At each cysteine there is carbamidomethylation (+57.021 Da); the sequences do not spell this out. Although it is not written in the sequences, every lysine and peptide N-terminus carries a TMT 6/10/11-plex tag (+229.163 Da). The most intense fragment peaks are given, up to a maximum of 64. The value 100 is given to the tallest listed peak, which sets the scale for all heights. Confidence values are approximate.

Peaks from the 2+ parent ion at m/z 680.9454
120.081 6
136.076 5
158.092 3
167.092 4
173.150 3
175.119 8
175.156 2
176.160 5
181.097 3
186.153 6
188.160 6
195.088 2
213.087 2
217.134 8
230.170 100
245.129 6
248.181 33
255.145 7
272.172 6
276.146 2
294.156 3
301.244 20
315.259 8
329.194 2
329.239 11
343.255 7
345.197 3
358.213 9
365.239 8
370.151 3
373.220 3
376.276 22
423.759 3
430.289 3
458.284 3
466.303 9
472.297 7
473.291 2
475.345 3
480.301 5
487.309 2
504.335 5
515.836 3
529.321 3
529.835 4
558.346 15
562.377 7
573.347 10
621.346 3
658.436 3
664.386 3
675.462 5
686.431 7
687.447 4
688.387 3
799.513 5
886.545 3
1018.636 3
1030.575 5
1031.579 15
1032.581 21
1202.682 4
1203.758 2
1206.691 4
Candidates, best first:
1. IETIISVK (99%)
PTMs: only the fixed ones | Monoisotopic mass: 1359.8743 Da | Mass error: +1.4 ppm | Intensity explained: 39% | Cleavages seen: 7 of 7 | Protein: Tetraspanin-2 (Tspan2, Q9JJW1) | Protein's organism: Rattus norvegicus | Observed mass: 1359.876 Da
Peak assignments:
230.17,tag ion
376.28,y1+
573.35,b3+
315.26,a1+
343.26,b1+
686.43,b4+
472.30,b2+
562.38,y3+
799.51,b5+
675.46,y4+
1018.64,y7+
886.55,b6+
475.35,y2+
658.44,y4-NH3+

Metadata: The sample material stems from Rattus norvegicus. Sample conditions: material: whole brain. The protease here was trypsin. Instrument and fragmentation method: Orbitrap Fusion, HCD.